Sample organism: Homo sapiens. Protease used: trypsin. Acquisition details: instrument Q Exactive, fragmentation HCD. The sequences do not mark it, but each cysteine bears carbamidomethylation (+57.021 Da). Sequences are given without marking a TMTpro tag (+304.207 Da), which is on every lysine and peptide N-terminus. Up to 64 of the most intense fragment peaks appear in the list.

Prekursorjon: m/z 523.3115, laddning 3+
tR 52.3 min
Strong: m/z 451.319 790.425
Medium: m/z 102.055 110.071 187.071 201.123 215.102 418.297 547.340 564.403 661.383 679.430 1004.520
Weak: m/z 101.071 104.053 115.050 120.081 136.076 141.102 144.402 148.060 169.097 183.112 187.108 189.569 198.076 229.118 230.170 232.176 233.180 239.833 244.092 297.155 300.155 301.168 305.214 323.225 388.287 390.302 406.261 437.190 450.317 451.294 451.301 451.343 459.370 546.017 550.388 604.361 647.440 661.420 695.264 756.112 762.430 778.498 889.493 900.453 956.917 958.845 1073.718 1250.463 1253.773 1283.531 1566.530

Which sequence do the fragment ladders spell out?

With a charge of 3+, the precursor at m/z 523.3115 amounts to 1566.913 Da as a neutral molecule.

Reading the y ions from the C-terminus, with water plus a proton (19.018) as the start:
y1 451.319: +432.301 = K(+304.21)
y2 564.403: +113.084 = L/I
y3 679.430: +115.027 = D
y4 778.498: +99.068 = V
Delta mass, final y ion to intact peptide (MH+): 789.42 = unidentified residues

The b ladder begins at 1.007 (a proton) and is read from the N-terminus:
b1 418.297: +417.290 = L/I with the terminal +304.21
b2 547.340: +129.043 = E
b3 604.361: +57.021 = G
b4 661.383: +57.022 = G
b5 790.425: +129.042 = E
b6 889.493: +99.068 = V
b7 1004.520: +115.027 = D
Delta mass, final b ion to full peptide (MH+ minus water): 545.39 = a mass that would fit K(+304.21) + L/I

For the matched peptide, LEGGEVDLK, the calculated mass is 1566.911 Da. Caveat: nothing in these steps tells L from I.

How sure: 99%
Interpreted peaks: {"immonium E": 102.055, "internal GG": 115.050, "internal EG": 187.071, "internal VD-CO": 187.108, "internal EV-CO": 201.123, "internal VD": 215.102, "internal EV": 229.118, "internal EGG": 244.092, "whole tag": 305.214, "a1": 390.302, "b1": 418.297, "y1": 451.319, "b2": 547.340, "y2": 564.403, "b3": 604.361, "b4": 661.383, "y3-H2O": 661.420, "y3": 679.430, "a5": 762.430, "y4": 778.498, "b5": 790.425, "b6": 889.493, "b7": 1004.520}